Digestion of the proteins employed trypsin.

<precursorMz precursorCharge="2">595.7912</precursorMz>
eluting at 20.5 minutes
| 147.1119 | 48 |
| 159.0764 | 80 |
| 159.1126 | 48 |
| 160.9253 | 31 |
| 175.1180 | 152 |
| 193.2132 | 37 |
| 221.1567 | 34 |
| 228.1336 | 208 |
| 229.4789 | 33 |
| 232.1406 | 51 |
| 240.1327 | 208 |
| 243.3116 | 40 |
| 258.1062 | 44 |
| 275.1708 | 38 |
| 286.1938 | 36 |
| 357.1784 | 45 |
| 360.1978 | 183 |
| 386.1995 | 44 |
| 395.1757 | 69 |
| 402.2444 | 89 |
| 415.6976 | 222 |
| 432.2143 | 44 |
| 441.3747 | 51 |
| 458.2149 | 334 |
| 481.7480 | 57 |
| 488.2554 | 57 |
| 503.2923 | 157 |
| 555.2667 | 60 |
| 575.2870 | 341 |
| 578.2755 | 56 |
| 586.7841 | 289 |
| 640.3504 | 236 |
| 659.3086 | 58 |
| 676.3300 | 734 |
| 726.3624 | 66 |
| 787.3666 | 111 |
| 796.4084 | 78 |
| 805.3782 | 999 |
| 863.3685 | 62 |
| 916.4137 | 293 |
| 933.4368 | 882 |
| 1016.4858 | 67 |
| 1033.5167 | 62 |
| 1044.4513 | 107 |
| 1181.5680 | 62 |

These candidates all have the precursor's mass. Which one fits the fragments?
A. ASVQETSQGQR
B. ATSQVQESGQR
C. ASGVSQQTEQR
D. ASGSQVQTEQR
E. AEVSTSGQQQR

A.

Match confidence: 99%
Fragment matches:
mz,ion
159.0764,b2
175.1180,y1
228.1336,VQ internal
240.1327,b3-H2O
258.1062,QE internal
357.1784,VQE internal
360.1978,y3
386.1995,b4
458.2149,y8-H2O 2+
488.2554,y4
575.2870,y5
586.7841,p-H2O 2+
659.3086,y6-NH3
676.3300,y6
787.3666,y7-H2O
805.3782,y7
916.4137,y8-NH3
933.4368,y8